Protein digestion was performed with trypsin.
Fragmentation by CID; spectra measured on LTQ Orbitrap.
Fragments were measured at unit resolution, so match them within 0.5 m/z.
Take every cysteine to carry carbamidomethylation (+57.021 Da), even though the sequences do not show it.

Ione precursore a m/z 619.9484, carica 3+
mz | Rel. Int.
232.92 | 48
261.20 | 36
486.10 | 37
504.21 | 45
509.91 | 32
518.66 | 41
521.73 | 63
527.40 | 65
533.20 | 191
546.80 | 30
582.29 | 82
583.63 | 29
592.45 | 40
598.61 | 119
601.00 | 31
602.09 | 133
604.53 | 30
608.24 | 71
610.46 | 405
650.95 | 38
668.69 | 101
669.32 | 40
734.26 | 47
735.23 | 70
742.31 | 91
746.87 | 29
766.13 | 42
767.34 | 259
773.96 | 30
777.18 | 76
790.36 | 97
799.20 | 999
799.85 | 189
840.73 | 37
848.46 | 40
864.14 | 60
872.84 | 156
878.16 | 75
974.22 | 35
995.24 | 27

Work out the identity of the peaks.
742.31 = y(12)^2+; 799.20 = y(13)^2+; 533.20 = y(13)^3+; 872.84 = y(14)^2+; 582.29 = y(14)^3+; 261.20 = b(2); 546.80 = b(9)^2+; 604.53 = b(10)^2+; 790.36 = y(13)-H2O^2+; 668.69 = b(11)^2+ or y(11)^2+

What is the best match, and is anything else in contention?
LFNM(ox)TNFAHDESIM(ox)R
Posterior probability: 99%